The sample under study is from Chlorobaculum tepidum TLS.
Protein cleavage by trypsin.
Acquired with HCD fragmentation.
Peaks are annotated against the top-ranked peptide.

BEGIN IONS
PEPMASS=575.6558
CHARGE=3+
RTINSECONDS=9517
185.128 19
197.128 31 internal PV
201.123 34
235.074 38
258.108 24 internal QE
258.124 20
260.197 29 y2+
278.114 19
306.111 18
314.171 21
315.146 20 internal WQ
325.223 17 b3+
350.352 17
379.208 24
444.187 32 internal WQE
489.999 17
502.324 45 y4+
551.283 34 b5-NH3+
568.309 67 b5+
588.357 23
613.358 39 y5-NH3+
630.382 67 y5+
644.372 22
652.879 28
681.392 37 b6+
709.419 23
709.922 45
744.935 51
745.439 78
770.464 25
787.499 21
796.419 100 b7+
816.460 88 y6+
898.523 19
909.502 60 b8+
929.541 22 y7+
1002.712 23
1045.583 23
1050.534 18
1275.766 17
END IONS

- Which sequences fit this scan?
  KPVENIDLWQEILK (prob. 0.99)

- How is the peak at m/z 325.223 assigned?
  m/z 325.223 is due to b3+, that is, the first 3 residues (KPV), charge 1+.

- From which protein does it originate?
  Ribonuclease H (rnhA, H2VFJ7), residues 97 to 110.

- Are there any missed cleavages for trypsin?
  Missed cleavages: none.

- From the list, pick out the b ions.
  b3, b5, b6, b7 and b8.